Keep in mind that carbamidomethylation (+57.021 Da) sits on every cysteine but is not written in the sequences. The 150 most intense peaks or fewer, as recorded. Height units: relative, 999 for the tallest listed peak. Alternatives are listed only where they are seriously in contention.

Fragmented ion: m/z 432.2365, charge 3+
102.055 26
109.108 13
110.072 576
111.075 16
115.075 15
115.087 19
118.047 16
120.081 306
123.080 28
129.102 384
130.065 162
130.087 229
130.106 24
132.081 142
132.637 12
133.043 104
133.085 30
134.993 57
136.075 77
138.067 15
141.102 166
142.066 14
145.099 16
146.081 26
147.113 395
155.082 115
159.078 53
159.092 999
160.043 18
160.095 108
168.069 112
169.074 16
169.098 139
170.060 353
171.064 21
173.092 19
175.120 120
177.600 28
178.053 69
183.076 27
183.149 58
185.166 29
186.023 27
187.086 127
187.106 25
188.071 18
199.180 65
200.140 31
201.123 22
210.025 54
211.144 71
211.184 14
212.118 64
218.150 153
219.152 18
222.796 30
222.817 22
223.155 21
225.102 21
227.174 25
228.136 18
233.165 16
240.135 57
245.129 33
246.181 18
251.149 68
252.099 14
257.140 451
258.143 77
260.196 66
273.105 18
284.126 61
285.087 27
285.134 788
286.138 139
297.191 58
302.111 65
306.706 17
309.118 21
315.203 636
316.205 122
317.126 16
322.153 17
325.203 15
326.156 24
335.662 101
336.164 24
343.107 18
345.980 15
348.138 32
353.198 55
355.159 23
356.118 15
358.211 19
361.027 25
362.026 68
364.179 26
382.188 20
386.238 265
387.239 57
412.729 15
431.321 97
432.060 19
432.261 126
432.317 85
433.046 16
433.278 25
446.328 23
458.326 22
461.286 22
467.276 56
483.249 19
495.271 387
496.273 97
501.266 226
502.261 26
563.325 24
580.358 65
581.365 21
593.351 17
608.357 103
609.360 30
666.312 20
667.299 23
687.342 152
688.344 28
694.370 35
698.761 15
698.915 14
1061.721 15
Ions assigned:
| m/z | ion |
|---|---|
| 147.113 | y1+ |
| 218.150 | y2+ |
| 315.203 | y3+ |
| 386.238 | y4+ |
| 501.266 | y5+ |
| 687.342 | y6+ |
| 285.134 | b2+ |
| 382.188 | b3+ |
| 495.271 | b4+ |
| 608.357 | b5+ |
| 129.102 | y1-H2O+ |
| 130.087 | y1-NH3+ |
| 200.140 | y2-H2O+ |
| 201.123 | y2-NH3+ |
| 297.191 | y3-H2O+ |
| 335.662 | y6-NH3++ |
| 364.179 | b3-H2O+ |
| 257.140 | a2+ |
| 467.276 | a4+ |
| 580.358 | a5+ |
| 141.102 | internal-AP-CO |
| 169.098 | internal-AP |
| 183.149 | internal-PL-CO |
| 199.180 | internal-LL-CO |
| 211.144 | internal-PL |
| 227.174 | internal-LL |
| 240.135 | internal-APA |
| 245.129 | internal-FP |
| 284.126 | internal-DAP |
| 302.111 | internal-WD |
| 355.159 | internal-DAPA |
| 358.211 | internal-FPL |
| 110.072 | imm H |
| 120.081 | imm F |
| 159.092 | imm W |
| 111.075 | imm H isotope |
| 130.106 | y1-H2O+ isotope |
| 160.095 | imm W isotope |
| 219.152 | y2+ isotope |
| 258.143 | a2+ isotope |
| 286.138 | b2+ isotope |
| 316.205 | y3+ isotope |
| 336.164 | y6-NH3++ isotope |
| 387.239 | y4+ isotope |
| 496.273 | b4+ isotope |
| 581.365 | a5+ isotope |
| 609.360 | b5+ isotope |
| 688.344 | y6+ isotope |
Top candidate: HFPLLWDAPAK
Assignment confidence: very high
Competing matches: none
Molecular formula: C64H91N15O14; Theoretical neutral mass: 1293.6870 Da; Source protein: Acetylgalactosaminyl-O-glycosyl-glycoprotein beta-1,3-N-acetylglucosaminyltransferase (B3GNT6, Q6ZMB0); Residues: 100-110; Order taken from the database: H1-F2

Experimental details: Taxon: Homo sapiens. Conditions of this sample: material: colon tissue; method: LC-MS/MS, Q Exactive HF. Protease: trypsin. Fragmentation type: HCD.